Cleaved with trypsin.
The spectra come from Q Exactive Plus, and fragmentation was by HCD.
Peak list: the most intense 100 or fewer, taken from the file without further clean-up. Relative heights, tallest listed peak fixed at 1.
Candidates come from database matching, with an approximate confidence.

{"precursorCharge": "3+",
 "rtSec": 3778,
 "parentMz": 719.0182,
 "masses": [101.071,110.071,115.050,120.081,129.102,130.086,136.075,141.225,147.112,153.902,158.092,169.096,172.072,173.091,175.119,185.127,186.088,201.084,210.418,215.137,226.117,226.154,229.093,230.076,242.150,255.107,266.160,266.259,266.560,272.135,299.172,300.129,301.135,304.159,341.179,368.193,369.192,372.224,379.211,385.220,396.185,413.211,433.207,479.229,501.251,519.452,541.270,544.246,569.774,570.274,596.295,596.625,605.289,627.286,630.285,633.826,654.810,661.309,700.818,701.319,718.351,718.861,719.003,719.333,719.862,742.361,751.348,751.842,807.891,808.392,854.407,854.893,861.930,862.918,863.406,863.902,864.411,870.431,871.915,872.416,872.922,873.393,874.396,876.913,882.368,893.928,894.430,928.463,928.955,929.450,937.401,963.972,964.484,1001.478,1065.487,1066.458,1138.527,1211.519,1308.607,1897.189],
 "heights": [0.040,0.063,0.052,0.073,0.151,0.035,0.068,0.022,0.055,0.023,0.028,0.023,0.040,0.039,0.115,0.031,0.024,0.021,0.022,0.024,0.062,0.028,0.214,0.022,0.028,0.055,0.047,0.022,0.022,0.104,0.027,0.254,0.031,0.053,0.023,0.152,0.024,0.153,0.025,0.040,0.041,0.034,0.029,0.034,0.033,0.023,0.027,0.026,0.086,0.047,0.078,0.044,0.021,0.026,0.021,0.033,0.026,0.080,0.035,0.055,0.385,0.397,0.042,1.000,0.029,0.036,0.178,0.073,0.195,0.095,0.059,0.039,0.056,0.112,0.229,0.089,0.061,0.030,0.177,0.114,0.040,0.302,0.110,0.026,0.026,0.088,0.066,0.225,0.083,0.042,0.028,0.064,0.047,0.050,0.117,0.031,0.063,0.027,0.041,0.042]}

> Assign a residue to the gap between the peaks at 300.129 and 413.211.
Spacing 113.082 -> leucine or isoleucine (L/I), residue mass 113.084.

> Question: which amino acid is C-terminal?
The residue is arginine (R).

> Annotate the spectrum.
101.071 = imm(Q) | 110.071 = imm(H) | 115.050 = b2 | 120.081 = imm(F) | 158.092 = y1-NH3 | 172.072 = internal-GN | 175.119 = y1 | 185.127 = internal-AI | 186.088 = internal-NA | 215.137 = internal-LT | 229.093 = b3 | 242.150 = internal-IQ | 266.160 = internal-HK | 272.135 = a4 | 299.172 = internal-NAI | 300.129 = b4 | 301.135 = b4 iso1 | 304.159 = y2 | 385.220 = a5 | 396.185 = b5-NH3 | 413.211 = b5 | 433.207 = y3 | 501.251 = y8++ | 541.270 = b6 | 544.246 = y4-H2O | 569.774 = y9++ | 570.274 = y9++ iso1 | 627.286 = y10++ | 661.309 = y5 | 700.818 = y11++ | 701.319 = y11++ iso1 | 751.348 = y12++ | 807.891 = y13++ | 808.392 = y13++ iso1 | 861.930 = b16++ | 862.918 = y14-H2O++ | 863.406 = y14-NH3++ | 863.902 = y14-NH3++ iso1 | 864.411 = y14-NH3++ iso2 | 871.915 = y14++ | 872.416 = y14++ iso1 | 872.922 = y14++ iso2 | 873.393 = y7 | 874.396 = y7 iso1 | 928.463 = y15++ | 963.972 = y16++ | 1001.478 = y8 | 1138.527 = y9

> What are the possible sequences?
GGNAIQLTFDHKPDVEEER
Confidence: confident
Likely also present: KPDFDAYIDPQK (2+, m/z 718.85): 147.112 = y1 | 226.154 = b2 | 341.179 = b3 | 372.224 = y3 | 1065.487 = b9 | 1308.607 = y11